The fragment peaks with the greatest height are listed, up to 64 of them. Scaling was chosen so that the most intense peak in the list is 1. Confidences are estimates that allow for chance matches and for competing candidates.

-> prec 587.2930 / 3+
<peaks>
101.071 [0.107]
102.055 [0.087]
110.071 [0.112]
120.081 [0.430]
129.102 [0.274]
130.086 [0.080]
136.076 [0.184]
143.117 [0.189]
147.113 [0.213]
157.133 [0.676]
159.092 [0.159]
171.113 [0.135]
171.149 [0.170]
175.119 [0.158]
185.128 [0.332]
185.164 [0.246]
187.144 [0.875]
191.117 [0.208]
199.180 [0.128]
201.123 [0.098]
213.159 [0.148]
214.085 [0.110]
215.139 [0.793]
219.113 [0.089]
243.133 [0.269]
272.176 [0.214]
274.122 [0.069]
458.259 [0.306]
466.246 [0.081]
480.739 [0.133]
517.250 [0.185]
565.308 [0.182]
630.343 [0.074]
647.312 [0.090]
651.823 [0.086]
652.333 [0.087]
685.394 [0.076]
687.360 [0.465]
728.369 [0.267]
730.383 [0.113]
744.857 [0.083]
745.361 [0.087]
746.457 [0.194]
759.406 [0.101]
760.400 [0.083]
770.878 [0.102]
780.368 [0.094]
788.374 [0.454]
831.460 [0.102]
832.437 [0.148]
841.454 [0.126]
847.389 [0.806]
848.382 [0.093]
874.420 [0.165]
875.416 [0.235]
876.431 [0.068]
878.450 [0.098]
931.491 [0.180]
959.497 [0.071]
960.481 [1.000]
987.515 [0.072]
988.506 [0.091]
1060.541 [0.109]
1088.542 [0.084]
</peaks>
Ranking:
1. ALSGESMDKIYGYAVR	fairly high, 90%
Formula: C77H122N20O25S
Calculated monoisotopic mass: 1758.8611 Da
Precursor error: -2.2 ppm
Intensity explained: 20%
Bond coverage: 7 of 15
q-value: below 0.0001
Measured neutral mass: 1758.857 Da
Residues the ladder does not order: A1-L2, G4-E5, S6-K9, G12-V15
Peak assignments: 175.119 y1, 565.308 y5, 728.369 y6, 841.454 y7, 651.823 y11^2, 744.857 y13^2, 788.374 y14^2, 185.128 b2, 157.133 a2, 102.055 Imm-E, 136.076 Imm-Y, 745.361 y13^2 13C

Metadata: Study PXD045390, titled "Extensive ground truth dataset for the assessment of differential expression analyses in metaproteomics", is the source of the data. Enzyme: trypsin. Setup: Orbitrap Exploris 480, HCD.